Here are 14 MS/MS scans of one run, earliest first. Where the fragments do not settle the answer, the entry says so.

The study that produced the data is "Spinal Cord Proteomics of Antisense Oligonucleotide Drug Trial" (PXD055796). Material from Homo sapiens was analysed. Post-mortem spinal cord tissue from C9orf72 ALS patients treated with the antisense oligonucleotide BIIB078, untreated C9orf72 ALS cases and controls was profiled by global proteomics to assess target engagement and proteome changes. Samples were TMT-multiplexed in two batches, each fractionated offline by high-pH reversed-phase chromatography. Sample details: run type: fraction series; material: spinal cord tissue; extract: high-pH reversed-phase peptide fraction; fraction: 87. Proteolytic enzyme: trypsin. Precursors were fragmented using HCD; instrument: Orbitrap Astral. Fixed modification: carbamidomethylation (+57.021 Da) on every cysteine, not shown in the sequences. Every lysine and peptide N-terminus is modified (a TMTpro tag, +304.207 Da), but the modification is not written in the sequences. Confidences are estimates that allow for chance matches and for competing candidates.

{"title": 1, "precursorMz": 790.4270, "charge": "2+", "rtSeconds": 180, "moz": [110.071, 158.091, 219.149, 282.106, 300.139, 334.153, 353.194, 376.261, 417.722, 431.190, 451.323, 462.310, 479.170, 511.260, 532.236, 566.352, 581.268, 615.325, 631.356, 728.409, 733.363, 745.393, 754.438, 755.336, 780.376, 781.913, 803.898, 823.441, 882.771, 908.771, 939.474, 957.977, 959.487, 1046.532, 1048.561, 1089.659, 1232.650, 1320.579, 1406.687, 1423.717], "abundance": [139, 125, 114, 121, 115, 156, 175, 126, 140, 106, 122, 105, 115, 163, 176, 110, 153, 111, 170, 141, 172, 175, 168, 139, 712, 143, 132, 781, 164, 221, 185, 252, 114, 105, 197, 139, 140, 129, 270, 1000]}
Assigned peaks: y5 615.325 | y6 728.409 | y1-NH3 158.091 | y4-NH3 511.260 | y8-NH3 959.487 | p-NH3 2+ 781.913
Leading candidate: NANTFISPQQR
Confidence: weak, 60%

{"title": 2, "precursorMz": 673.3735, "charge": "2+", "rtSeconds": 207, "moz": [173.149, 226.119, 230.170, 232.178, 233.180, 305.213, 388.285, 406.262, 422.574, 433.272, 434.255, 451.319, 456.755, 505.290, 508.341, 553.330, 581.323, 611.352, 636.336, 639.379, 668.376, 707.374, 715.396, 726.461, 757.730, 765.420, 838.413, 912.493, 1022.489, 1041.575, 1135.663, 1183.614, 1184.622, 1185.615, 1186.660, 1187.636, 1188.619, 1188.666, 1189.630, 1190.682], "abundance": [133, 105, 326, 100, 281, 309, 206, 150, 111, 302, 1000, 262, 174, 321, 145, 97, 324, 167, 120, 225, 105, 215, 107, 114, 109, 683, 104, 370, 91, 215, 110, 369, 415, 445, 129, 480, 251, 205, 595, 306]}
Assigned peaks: y1 451.319 | y2 508.341 | y3 639.379 | y6 912.493 | y6 2+ 456.755 | b1 434.255 | b2 505.290 | b3 636.336 | b4 707.374 | b5 838.413 | a1 406.262 | intact tag 305.213
Leading candidate: EAMAMGK
Confidence: very strong, 99%
Chemical formula: C45[13C]14H102N10[15N]4O16S2; Mass error: -4.9 ppm

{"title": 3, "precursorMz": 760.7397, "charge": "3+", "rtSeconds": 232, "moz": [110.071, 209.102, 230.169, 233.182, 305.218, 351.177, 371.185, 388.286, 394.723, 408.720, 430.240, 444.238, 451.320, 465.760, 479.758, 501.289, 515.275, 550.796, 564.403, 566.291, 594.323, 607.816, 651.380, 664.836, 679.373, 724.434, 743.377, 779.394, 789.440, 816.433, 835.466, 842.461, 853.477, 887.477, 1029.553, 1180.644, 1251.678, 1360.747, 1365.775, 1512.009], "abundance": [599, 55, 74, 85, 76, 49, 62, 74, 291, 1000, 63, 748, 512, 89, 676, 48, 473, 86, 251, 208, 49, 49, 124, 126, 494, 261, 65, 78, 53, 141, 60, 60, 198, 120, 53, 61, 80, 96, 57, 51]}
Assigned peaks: y1 451.320 | y2 564.403 | y3 724.434 | y4 853.477 | y8 1180.644 | y9 1251.678 | b2 566.291 | b3 679.373 | b4 816.433 | b4 2+ 408.720 | b5 887.477 | b5 2+ 444.238 | b6 2+ 479.758 | b7 1029.553 | b7 2+ 515.275 | b8 2+ 550.796 | b10 2+ 607.816 | b11 2+ 664.836 | y4-H2O 835.466 | a3 651.380 | internal-HA 209.102 | internal-HAAA 351.177 | imm. H 110.071
Leading candidate: TCLHAAAAGGNVECIK
Confidence: very strong, 99%
Chemical formula: C84[13C]14H164N24[15N]4O29S2; Mass error: -1.7 ppm; From protein: Serine/threonine-protein phosphatase 6 regulatory ankyrin repeat subunit B (ANKRD44, Q8N8A2); Species: Homo sapiens

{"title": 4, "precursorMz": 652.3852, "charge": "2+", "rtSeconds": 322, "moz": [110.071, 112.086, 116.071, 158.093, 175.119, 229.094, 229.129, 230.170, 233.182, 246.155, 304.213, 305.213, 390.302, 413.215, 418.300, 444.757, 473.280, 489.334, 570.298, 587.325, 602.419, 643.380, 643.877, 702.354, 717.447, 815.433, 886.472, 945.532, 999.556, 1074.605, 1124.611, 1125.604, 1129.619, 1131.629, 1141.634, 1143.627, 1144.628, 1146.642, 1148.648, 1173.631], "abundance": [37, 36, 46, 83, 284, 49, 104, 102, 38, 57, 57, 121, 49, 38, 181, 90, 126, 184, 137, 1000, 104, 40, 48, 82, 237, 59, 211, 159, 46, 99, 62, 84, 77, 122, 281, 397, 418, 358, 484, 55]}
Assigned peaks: y1 175.119 | y2 246.155 | y5 473.280 | y6 587.325 | y7 702.354 | y8 815.433 | y9 886.472 | b1 418.300 | b2 489.334 | b3 602.419 | b4 717.447 | b7 945.532 | y1-NH3 158.093 | y2-NH3 229.129 | y6-NH3 570.298 | a1 390.302 | p-H2O 2+ 643.380 | p-NH3 2+ 643.877 | internal-NGG 229.094 | imm. R-NH3 112.086 | intact tag 305.213
Leading candidate: LALDNGGLAR
Confidence: very strong, 99%
Chemical formula: C50[13C]7H99N15[15N]2O17; Mass error: -1.7 ppm; From protein: Inter-alpha-trypsin inhibitor heavy chain H4 (ITIH4, Q14624); Species: Homo sapiens

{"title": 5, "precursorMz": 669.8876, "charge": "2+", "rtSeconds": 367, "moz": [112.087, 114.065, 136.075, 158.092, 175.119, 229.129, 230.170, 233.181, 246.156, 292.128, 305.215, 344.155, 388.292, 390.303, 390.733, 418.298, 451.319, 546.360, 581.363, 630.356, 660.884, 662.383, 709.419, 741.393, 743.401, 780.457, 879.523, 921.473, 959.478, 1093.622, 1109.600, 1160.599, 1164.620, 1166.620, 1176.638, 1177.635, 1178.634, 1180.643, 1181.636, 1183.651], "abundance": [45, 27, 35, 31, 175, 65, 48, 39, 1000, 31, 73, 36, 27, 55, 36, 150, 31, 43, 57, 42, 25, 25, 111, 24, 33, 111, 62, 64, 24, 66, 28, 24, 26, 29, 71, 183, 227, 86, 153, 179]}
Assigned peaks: y1 175.119 | y2 246.156 | y6 630.356 | y8 921.473 | b1 418.298 | b2 581.363 | b3 709.419 | b4 780.457 | b5 879.523 | b7 1093.622 | y1-NH3 158.092 | y2-NH3 229.129 | y3-NH3 344.155 | y7-NH3 741.393 | a1 390.303 | p-H2O 2+ 660.884 | internal-YQ 292.128 | imm. R-NH3 112.087 | imm. Y 136.075 | intact tag 305.215
Leading candidate: LYQAVVDAR
Confidence: very strong, 99%
Chemical formula: C54[13C]7H100N14[15N]2O17; Mass error: -1.6 ppm; From protein: DmX-like protein 2 (DMXL2, Q8TDJ6); Species: Homo sapiens

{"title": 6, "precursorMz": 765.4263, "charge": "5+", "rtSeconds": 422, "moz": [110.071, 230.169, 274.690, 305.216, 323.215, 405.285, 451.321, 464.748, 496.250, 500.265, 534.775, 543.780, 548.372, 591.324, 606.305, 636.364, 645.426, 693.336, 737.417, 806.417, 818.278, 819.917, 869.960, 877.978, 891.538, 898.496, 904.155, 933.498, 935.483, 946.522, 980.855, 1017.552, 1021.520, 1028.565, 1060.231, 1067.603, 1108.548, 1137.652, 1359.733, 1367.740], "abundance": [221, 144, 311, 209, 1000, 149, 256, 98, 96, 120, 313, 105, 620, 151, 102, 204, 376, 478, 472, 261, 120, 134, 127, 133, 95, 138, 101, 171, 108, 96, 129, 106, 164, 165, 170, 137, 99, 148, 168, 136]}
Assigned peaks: y1 451.321 | y2 548.372 | y2 2+ 274.690 | y3 645.426 | y3 2+ 323.215 | y12 2+ 891.538 | b3 606.305 | b4 693.336 | b5 806.417 | b16 2+ 1021.520 | b25 3+ 1060.231 | imm. H 110.071 | intact tag 305.216
Leading candidate: EDGSLQGPIGNQHIYQPVGKPDPAAPPK
Confidence: strong, 90%
Chemical formula: C153[13C]21H275N39[15N]6O50; Mass error: +1.7 ppm; From protein: Focal adhesion kinase 1 (PTK2, Q05397); Species: Homo sapiens

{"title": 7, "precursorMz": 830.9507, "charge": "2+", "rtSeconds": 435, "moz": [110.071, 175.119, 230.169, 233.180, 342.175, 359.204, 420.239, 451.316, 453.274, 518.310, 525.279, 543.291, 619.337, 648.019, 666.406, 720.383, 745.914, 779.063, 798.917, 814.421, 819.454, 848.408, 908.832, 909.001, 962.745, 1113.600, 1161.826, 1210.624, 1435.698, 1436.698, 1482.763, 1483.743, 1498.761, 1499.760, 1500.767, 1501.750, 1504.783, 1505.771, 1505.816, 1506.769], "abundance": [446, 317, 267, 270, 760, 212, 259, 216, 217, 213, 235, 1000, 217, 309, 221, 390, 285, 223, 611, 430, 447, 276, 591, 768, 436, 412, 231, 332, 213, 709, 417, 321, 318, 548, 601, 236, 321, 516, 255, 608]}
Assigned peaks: y1 175.119 | y3 359.204 | y5 543.291 | y10 1113.600 | b3 619.337 | b4 720.383 | b5 819.454 | y3-NH3 342.175 | y5-H2O 525.279 | y11-H2O 1210.624
Leading candidate: QDATVWIPSPSR
Confidence: very strong, 99%
Chemical formula: C68[13C]7H118N18[15N]2O22; Mass error: -2.2 ppm; From protein: Pleckstrin homology domain-containing family A member 6 (PLEKHA6, Q9Y2H5); Species: Homo sapiens

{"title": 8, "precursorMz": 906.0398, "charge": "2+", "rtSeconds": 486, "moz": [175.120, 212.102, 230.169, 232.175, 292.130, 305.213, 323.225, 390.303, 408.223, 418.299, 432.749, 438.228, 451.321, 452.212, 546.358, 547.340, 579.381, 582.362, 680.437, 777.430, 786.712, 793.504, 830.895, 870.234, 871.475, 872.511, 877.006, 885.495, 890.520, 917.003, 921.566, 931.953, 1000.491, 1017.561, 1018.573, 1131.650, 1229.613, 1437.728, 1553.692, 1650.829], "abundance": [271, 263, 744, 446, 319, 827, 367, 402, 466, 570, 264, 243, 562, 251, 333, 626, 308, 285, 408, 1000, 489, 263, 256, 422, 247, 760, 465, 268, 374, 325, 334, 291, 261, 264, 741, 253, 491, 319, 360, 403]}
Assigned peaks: y1 451.321 | y2 579.381 | y4 793.504 | y5 921.566 | b1 418.299 | b2 547.340 | b4 777.430 | b5 890.520 | b6 1018.573 | b7 1131.650 | b5-H2O 872.511 | a1 390.303 | intact tag 305.213
Leading candidate: LEETIQITQK
Confidence: very strong, 99%
Chemical formula: C68[13C]14H141N15[15N]4O25; Mass error: -2.6 ppm; From protein: Vacuolar protein sorting-associated protein 8 homolog (VPS8, Q8N3P4); Species: Homo sapiens

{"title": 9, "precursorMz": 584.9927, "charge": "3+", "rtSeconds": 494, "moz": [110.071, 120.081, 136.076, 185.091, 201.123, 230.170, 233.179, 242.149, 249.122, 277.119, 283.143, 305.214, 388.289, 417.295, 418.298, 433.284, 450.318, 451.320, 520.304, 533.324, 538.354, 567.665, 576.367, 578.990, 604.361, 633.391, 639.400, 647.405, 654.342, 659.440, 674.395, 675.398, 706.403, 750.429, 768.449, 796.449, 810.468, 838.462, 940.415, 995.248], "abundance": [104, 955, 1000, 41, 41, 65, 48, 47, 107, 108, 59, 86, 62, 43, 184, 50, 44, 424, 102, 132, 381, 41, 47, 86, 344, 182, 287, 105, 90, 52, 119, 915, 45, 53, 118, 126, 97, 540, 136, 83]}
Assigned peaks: y1 451.320 | y2 538.354 | y3 639.400 | y4 768.449 | b1 418.298 | b2 533.324 | b3 604.361 | b4 675.398 | b5 838.462 | y4-H2O 750.429 | a3 576.367 | a4 647.405 | a5 810.468 | p-H2O 3+ 578.990 | internal-FE-CO 249.122 | internal-FE 277.119 | imm. F 120.081 | imm. Y 136.076 | intact tag 305.214
Leading candidate: IDAAYFETSK
Confidence: very strong, 99%
Chemical formula: C68[13C]14H127N13[15N]4O24; Mass error: -1.6 ppm; From protein: Gamma-tubulin complex component 3 (TUBGCP3, Q96CW5); Species: Homo sapiens

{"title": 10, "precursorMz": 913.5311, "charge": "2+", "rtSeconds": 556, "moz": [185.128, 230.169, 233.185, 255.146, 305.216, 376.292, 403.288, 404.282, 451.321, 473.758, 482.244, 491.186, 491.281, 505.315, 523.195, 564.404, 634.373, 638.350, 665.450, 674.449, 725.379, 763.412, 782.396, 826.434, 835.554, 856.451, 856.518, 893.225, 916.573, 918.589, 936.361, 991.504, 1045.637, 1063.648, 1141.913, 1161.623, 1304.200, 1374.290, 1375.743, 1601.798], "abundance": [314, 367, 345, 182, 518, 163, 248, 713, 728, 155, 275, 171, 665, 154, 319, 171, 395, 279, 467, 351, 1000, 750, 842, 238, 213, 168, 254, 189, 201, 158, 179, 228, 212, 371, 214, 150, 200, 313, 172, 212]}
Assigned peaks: y1 451.321 | y2 564.404 | y3 665.450 | y5 835.554 | y7 1063.648 | b1 404.282 | b3 634.373 | b4 763.412 | b6 991.504 | b8 1161.623 | b10 1375.743 | y7-H2O 1045.637 | a1 376.292 | intact tag 305.216
Leading candidate: VTEEPMGITLK
Confidence: very strong, 99%
Chemical formula: C69[13C]14H142N14[15N]4O24S; Mass error: -2.2 ppm; From protein: 55 kDa erythrocyte membrane protein (MPP1, Q00013); Species: Homo sapiens

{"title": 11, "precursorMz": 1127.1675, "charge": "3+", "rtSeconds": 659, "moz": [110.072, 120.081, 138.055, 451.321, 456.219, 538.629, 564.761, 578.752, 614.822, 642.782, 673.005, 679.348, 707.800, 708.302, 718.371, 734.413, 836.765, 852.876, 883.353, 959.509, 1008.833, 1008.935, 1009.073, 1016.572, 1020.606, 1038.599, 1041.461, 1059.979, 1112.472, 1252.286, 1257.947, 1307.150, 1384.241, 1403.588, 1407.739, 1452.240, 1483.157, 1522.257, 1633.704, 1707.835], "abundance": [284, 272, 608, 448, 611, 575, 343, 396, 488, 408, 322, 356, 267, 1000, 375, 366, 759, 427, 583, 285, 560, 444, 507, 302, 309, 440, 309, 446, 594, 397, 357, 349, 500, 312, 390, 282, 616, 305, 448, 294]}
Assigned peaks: y6 734.413 | y13 1633.704 | y14 2+ 852.876 | b6 2+ 578.752 | b7 2+ 642.782 | b8 2+ 708.302 | imm. H 110.072 | imm. F 120.081
Leading candidate: YCEHDFQMLFAPCCHQCGEFIIGR
Confidence: strong, 90%
Chemical formula: C141[13C]7H216N38[15N]2O41S5; Mass error: -0.6 ppm

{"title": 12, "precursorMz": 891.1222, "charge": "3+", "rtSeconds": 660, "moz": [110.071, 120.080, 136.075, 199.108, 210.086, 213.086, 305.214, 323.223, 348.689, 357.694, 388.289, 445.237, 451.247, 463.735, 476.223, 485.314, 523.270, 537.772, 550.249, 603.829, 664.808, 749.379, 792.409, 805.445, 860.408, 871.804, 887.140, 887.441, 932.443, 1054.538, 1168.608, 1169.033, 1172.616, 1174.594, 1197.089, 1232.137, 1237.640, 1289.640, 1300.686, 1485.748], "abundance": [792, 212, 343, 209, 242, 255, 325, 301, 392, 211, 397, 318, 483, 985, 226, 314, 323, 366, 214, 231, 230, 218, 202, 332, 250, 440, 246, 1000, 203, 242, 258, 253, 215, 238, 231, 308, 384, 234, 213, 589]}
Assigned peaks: y10 1174.594 | y11 1289.640 | y13 1485.748 | b4 2+ 357.694 | b6 2+ 463.735 | b11 2+ 749.379 | b4-H2O 2+ 348.689 | b8-H2O 1168.608 | a2 485.314 | imm. H 110.071 | imm. F 120.080 | intact tag 305.214
Leading candidate: AHSNPDFLPVDNCLQSVLGQR
Confidence: strong, 90%
Chemical formula: C109[13C]7H184N32[15N]2O36S; Mass error: -2.3 ppm; From protein: Striatin-interacting protein 1 (STRIP1, Q5VSL9); Species: Homo sapiens

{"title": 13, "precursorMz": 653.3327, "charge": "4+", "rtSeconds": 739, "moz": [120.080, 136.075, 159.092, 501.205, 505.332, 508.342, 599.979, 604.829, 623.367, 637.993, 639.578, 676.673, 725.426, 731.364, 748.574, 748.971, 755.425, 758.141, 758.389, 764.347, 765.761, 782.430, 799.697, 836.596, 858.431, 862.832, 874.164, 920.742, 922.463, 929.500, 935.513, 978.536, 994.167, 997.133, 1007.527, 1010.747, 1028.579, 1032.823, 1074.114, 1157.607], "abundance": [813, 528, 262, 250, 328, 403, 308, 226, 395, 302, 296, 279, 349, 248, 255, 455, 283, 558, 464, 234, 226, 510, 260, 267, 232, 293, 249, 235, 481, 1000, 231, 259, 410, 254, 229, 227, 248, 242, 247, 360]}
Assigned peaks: y2 508.342 | y3 623.367 | b2 505.332 | b4 725.426 | b5 782.430 | b6 929.500 | b7 1028.579 | b8 1157.607 | imm. F 120.080 | imm. Y 136.075 | imm. W 159.092
Leading candidate: SLYGGFVEWQMGEQADGK
Confidence: strong, 90%
Chemical formula: C105[13C]14H178N24[15N]4O35S; Mass error: -2.5 ppm; From protein: Diphosphomevalonate decarboxylase (MVD, P53602); Species: Homo sapiens

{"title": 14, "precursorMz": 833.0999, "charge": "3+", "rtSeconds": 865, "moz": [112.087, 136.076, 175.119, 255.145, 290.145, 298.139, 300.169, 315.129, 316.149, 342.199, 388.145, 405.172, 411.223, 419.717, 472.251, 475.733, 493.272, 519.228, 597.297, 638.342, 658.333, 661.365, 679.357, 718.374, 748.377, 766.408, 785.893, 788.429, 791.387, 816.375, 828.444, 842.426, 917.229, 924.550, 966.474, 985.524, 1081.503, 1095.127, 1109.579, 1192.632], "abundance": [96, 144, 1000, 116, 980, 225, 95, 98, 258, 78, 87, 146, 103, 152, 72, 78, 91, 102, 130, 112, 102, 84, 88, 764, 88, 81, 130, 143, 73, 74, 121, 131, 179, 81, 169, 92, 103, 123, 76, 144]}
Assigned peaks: y1 175.119 | y4 472.251 | y5 658.333 | y7 828.444 | y13 2+ 766.408 | b4 679.357 | b7 966.474 | y2-NH3 255.145 | b5-H2O 748.377 | internal-EAP 298.139 | internal-AEN 315.129 | imm. R-NH3 112.087 | imm. Y 136.076
Leading candidate: ADTSSAENILYTVGLWEAPR
Confidence: strong, 90%
Chemical formula: C105[13C]7H174N26[15N]2O36; Mass error: -1.7 ppm; From protein: Protein Shroom2 (SHROOM2, Q13796); Species: Homo sapiens